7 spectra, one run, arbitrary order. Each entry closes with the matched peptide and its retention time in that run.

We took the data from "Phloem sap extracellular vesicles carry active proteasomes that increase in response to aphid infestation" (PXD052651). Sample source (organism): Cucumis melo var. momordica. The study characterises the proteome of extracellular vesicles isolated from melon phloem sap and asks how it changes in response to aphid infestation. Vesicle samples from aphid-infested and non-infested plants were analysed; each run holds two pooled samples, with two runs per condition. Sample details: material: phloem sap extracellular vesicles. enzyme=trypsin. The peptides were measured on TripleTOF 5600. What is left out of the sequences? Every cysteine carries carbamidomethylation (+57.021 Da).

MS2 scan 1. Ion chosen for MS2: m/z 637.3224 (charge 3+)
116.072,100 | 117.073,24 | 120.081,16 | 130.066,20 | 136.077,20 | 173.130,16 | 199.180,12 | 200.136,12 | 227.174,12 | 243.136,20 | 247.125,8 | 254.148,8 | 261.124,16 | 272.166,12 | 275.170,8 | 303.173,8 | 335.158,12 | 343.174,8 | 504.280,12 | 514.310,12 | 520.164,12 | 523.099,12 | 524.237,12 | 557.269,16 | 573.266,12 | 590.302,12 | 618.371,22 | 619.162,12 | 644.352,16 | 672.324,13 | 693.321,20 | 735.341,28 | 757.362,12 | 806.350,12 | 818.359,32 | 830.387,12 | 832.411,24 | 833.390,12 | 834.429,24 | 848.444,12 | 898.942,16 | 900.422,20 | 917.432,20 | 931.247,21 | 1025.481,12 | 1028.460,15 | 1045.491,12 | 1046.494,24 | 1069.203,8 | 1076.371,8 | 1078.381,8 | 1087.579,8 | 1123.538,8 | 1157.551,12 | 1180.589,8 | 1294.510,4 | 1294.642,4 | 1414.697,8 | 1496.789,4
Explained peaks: 120.081 imm F, 243.136 b2, 303.173 y2, 672.324 y10²⁺, 693.321 y5, 830.387 y6, 834.429 y14²⁺, 898.942 y15²⁺, 1157.551 y9, 1414.697 y11
Sequence: LEGPVAWDVLHNFEQR
Reliability: 0.99
Eluted at 39.5 min

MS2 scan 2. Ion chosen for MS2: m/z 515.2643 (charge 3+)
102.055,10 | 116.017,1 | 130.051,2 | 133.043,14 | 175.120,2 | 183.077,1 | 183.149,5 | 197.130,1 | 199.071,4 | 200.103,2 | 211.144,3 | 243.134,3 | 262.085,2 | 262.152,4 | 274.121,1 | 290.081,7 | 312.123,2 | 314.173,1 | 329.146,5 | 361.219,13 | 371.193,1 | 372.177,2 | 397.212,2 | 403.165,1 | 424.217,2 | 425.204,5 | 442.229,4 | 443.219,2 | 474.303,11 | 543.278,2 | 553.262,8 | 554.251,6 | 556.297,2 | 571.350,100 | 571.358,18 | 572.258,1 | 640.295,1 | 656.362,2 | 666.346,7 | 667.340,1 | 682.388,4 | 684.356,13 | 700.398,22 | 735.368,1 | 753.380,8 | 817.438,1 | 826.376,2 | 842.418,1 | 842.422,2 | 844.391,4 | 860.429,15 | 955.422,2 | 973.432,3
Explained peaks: 102.055 imm E, 133.043 imm C(cam), 175.120 y1, 183.077 b2-NH3, 183.149 internal-PI-CO, 200.103 b2, 211.144 internal-PI, 243.134 internal-EL, 262.085 internal-CE-CO, 262.152 y2, 274.121 internal-IC, 290.081 internal-CE, 312.123 b3-NH3, 314.173 internal-AEL, 329.146 b3, 361.219 y3, 372.177 internal-ELE, 403.165 internal-EIC, 424.217 b4-H2O, 425.204 b4-NH3, 442.229 b4, 474.303 y4, 553.262 b5-H2O, 554.251 b5-NH3, 571.358 y5, 656.362 a6, 666.346 b6-H2O, 682.388 y6-H2O, 684.356 b6, 700.398 y6, 826.376 b7-H2O, 842.418 y7-H2O, 844.391 b7, 860.429 y7, 955.422 b8-H2O, 973.432 b8
Sequence: QAELEICEPIVSR
Reliability: 0.99
Eluted at 31.2 min

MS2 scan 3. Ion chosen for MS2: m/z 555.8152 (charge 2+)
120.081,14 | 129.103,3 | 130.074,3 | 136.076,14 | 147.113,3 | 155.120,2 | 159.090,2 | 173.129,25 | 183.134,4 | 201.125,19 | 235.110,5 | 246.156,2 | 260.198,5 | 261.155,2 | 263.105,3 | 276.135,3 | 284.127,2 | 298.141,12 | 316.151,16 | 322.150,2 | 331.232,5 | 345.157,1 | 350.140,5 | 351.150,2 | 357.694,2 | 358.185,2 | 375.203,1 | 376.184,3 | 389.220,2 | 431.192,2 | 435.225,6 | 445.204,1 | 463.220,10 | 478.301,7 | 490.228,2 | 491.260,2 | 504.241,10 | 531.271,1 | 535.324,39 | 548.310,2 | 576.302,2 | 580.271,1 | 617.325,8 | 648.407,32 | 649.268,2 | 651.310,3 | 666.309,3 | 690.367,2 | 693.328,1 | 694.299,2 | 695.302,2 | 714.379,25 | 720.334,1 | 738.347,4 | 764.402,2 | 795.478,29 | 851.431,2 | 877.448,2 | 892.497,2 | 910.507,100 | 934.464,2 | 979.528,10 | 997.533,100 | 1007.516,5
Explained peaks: 120.081 imm F, 129.103 y1-H2O, 147.113 y1, 173.129 a2, 201.125 b2, 235.110 internal-DF-CO, 260.198 y2, 263.105 internal-DF, 276.135 internal-GFA, 298.141 b3-H2O, 316.151 b3, 331.232 y3, 376.184 internal-DFL, 389.220 internal-LGFA, 435.225 a4, 445.204 b4-H2O, 463.220 b4, 478.301 y4, 535.324 y5, 548.310 a5, 576.302 b5, 648.407 y6, 795.478 y7, 851.431 b8, 892.497 y8-H2O, 910.507 y8, 979.528 y9-H2O, 997.533 y9
Sequence: LSDFLGFALK
Reliability: 0.99
Eluted at 41.3 min

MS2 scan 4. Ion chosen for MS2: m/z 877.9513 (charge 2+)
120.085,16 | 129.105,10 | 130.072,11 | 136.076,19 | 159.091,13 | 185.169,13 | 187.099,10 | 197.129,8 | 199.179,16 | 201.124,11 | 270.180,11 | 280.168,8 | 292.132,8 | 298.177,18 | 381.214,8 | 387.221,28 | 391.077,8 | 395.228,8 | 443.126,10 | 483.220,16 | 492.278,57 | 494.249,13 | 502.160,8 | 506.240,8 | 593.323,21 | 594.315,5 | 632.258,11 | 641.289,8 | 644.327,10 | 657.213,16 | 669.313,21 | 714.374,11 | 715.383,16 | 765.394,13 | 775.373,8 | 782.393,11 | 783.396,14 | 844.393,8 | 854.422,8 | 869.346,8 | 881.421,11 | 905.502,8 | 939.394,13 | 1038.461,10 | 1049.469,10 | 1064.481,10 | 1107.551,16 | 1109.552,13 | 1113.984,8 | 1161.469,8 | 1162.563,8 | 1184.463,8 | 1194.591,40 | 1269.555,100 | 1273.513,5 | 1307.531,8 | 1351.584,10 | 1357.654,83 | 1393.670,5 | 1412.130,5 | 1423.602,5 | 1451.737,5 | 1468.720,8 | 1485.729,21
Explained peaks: 136.076 imm Y, 270.180 b3, 381.214 b4-NH3, 395.228 y3, 492.278 y4, 593.323 y5, 905.502 y8, 1049.469 b10, 1107.551 y10, 1162.563 b11, 1194.591 y11, 1357.654 y12, 1485.729 y13
Sequence: GVLQYSSDQALTPFTK
Reliability: 0.99
Eluted at 35.1 min

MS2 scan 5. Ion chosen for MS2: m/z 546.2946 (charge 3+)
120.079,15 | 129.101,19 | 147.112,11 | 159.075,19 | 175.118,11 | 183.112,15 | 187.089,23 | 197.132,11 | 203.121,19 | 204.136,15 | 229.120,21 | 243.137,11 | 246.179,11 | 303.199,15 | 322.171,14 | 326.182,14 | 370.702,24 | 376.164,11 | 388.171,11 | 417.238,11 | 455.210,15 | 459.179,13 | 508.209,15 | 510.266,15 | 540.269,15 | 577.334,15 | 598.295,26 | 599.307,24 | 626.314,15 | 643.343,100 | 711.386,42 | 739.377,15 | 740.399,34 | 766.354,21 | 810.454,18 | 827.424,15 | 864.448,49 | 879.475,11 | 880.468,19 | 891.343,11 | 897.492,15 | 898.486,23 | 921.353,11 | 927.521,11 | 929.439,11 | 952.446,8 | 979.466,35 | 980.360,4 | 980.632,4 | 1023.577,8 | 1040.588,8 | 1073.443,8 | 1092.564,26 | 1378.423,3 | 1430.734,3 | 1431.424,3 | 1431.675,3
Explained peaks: 175.118 y1, 322.171 y5²⁺, 370.702 y6²⁺, 417.238 y3, 598.295 b5, 626.314 y5-NH3, 643.343 y5, 711.386 b6, 740.399 y6, 810.454 b7, 827.424 y7, 879.475 b8-H2O, 897.492 b8
Sequence: LPSHYLVSPPEIER
Reliability: 0.99
Eluted at 29.9 min

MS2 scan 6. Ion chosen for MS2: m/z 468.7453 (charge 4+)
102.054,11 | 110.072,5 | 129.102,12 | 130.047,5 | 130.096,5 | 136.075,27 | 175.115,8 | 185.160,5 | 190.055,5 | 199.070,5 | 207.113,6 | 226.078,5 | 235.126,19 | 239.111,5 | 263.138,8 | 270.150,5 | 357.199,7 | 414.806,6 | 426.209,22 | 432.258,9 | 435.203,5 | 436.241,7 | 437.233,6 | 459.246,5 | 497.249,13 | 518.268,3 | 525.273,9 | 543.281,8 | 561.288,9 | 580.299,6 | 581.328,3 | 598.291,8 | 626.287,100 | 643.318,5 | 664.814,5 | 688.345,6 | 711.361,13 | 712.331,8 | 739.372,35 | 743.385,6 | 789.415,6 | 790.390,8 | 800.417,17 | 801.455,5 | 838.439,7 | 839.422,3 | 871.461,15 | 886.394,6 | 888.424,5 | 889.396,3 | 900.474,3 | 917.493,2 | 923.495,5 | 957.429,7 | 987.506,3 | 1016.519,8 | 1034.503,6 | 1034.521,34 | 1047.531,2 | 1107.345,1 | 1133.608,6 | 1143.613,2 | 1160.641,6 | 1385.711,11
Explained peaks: 102.054 imm E, 110.072 imm H, 129.102 y1-H2O, 136.075 imm Y, 263.138 internal-VY, 357.199 y6²⁺, 426.209 b4, 436.241 y8²⁺, 459.246 y12³⁺, 497.249 b5, 580.299 b11²⁺, 598.291 a6, 626.287 b6, 739.372 b7, 790.390 b15-NH3²⁺, 800.417 y7, 838.439 b8, 871.461 y8, 1016.519 y9-H2O, 1034.521 y9, 1133.608 y10
Sequence: RPGDAEIVYASTHKAEK
Reliability: 0.99
Eluted at 19.0 min

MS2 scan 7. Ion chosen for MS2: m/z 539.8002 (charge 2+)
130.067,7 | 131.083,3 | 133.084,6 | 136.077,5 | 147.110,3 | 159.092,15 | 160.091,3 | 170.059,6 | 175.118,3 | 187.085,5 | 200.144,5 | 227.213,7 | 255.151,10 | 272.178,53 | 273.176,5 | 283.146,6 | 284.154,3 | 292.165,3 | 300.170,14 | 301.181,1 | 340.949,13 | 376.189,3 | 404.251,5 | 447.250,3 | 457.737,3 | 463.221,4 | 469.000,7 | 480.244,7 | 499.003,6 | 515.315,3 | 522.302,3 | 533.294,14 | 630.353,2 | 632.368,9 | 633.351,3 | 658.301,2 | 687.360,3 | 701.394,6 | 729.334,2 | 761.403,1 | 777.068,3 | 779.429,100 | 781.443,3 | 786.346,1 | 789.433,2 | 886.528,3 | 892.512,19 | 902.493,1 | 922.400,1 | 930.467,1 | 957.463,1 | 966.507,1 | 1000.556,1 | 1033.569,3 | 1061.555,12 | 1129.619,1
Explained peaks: 147.110 y1, 159.092 imm W, 272.178 a2, 300.170 b2, 376.189 internal-FVE, 404.251 y4, 533.294 y5, 632.368 y6, 779.429 y7, 892.512 y8
Sequence: WIFVELSGK
Reliability: 0.99
Eluted at 38.7 min